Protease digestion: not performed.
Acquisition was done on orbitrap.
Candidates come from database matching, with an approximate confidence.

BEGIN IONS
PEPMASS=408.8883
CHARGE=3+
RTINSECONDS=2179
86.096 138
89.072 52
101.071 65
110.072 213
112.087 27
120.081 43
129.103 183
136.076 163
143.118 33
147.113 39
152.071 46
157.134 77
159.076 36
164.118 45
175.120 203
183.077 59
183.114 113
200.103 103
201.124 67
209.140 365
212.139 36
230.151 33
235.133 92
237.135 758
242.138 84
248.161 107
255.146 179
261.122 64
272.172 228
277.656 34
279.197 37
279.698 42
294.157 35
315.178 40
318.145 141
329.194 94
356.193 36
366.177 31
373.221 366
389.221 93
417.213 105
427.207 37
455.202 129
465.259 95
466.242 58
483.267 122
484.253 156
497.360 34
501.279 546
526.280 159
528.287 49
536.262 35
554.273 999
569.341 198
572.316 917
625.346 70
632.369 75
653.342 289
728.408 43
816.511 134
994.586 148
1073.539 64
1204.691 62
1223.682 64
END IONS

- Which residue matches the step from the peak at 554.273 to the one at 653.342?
  Gap: 99.069 | Match: valine (V) | Residue mass: 99.068

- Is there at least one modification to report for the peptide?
  No.

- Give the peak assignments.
  554.27 b5; 572.32 y5; 237.14 b2; 501.28 y4; 373.22 y3; 209.14 a2; 653.34 b6; 272.17 y2; 110.07 immonium H; 175.12 y1; 255.15 y2-NH3; 136.08 immonium Y; 526.28 a5; 484.25 y4-NH3; 318.15 internal PYG; 483.27 y4-H2O; 417.21 internal VPYG; 200.10 internal AQ; 242.14 y4-H2O 2+; 625.35 a6; 101.07 immonium Q; 261.12 internal PY; 728.41 y7; 356.19 y3-NH3; 536.26 b5-H2O; 277.66 y5-H2O 2+; 112.09 immonium R-NH3

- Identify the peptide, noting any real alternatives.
  HVPYGVAQTPR 99%